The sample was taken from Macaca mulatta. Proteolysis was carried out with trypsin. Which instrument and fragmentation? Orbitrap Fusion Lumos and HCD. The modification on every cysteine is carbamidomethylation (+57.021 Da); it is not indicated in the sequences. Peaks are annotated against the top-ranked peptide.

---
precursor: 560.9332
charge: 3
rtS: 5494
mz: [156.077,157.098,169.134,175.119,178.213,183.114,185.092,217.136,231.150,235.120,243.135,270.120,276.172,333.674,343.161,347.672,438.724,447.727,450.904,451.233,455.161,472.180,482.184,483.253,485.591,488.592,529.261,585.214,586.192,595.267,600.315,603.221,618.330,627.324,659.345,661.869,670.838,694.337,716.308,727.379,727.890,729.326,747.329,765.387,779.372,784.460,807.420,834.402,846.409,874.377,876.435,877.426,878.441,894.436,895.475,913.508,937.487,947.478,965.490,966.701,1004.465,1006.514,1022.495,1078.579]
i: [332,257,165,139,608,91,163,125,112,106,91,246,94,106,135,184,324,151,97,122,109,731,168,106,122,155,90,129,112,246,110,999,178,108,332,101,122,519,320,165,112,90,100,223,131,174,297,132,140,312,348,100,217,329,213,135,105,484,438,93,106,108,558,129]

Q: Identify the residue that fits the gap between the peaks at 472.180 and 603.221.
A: The gap comes to 131.041. The residue that fits is methionine (M), residue mass 131.040.

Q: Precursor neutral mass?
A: Multiplying (m/z − 1.00728) by 3 gives a neutral mass of 1679.778 Da.

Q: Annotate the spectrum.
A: {"603.221": "y5", "472.180": "y4", "694.337": "b6", "947.478": "b9-H2O", "965.490": "b9", "876.435": "b8-H2O", "156.077": "y1", "438.724": "b8-H2O++", "716.308": "y6", "874.377": "y8", "807.420": "b7", "157.098": "int. SP-CO", "270.120": "y2", "595.267": "b5", "347.672": "b6++", "482.184": "b4", "185.092": "int. SP", "447.727": "b8++", "585.214": "y5-H2O", "1078.579": "b10", "586.192": "y5-NH3", "600.315": "y11++", "235.120": "int. PH", "483.253": "b9++"}

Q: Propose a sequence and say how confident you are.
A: CSPHLVLSALMSDNH
Reliability: secure

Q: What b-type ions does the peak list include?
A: b4, b5, b6, b7, b8, b9 and b10.

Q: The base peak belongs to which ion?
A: At m/z 603.221: y5, corresponding to the last 5 residues (MSDNH), charge 1+.